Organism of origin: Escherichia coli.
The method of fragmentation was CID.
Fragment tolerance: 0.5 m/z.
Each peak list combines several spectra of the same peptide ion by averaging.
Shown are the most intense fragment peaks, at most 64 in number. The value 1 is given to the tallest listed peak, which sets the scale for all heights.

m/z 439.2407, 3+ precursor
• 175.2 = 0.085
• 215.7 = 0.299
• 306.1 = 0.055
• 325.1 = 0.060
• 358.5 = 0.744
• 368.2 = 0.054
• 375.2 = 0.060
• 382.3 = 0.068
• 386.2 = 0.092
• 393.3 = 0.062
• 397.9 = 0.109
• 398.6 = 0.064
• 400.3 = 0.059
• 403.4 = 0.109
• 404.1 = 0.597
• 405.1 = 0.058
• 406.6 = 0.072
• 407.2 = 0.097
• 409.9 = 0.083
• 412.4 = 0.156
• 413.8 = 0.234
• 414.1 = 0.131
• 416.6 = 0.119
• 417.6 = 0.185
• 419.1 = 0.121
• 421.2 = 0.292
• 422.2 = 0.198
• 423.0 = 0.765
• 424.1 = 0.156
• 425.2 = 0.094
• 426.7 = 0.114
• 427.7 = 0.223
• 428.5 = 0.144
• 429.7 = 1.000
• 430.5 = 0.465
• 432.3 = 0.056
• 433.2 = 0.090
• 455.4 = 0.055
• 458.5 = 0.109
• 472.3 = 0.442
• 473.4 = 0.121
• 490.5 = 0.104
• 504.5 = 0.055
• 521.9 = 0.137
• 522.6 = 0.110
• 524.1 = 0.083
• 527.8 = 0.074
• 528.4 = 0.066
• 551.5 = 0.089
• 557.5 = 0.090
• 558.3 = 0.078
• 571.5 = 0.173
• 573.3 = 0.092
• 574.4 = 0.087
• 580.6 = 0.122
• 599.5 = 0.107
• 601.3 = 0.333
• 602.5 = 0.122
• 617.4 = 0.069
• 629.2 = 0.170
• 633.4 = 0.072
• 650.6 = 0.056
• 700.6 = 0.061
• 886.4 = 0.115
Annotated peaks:
175.2	y1
215.7	y3++
358.5	y6++
423.0	y7++
524.1	y9++
580.6	y10++
472.3	b4
601.3	b5
386.2	b7++
886.4	b8
521.9	b9++
412.4	y3-H2O
528.4	y4-NH3
455.4	b4-NH3
571.5	b10++ or y10-H2O++
473.4	b4 13C
Assignment: RLSDEVADRVR
Conf.: near certain
Mods: none; Monoisotopic mass: 1314.7004 Da; Explained intensity: 36%; Backbone bonds with an ion: 8 of 10